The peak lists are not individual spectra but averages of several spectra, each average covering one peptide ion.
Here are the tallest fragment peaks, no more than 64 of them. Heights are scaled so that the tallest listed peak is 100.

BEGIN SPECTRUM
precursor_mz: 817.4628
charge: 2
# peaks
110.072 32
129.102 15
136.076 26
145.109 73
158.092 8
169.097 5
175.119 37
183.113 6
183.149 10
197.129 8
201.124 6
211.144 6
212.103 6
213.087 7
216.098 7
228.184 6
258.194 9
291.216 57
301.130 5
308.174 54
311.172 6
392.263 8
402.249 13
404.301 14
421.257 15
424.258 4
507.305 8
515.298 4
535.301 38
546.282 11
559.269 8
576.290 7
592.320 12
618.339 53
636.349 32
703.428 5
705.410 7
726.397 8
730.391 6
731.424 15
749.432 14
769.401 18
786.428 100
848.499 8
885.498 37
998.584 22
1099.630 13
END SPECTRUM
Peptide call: [iTRAQ4plex]-YINTLVPITYHR
Match confidence: 99%
Formula: C74[13C]3H120N19[15N]O19
Monoisotopic mass: 1632.9110 Da
Assignments: {"imm H": 110.072, "imm Y": 136.076, "intact tag": 145.109, "y1-NH3": 158.092, "y1": 175.119, "int PI-CO": 183.149, "int VP": 197.129, "int PI": 211.144, "int NT": 216.098, "int YH": 301.130, "b1": 308.174, "b2": 421.257, "a3": 507.305, "b3": 535.301, "y4-NH3": 559.269, "y4": 576.290, "b4-H2O": 618.339, "b4": 636.349, "b5-H2O": 731.424, "b5": 749.432, "y6-NH3": 769.401, "y6": 786.428, "b6": 848.499, "y7": 885.498, "y8": 998.584, "y9": 1099.630}

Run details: Sample from Plasmodium falciparum. Fragmentation | HCD.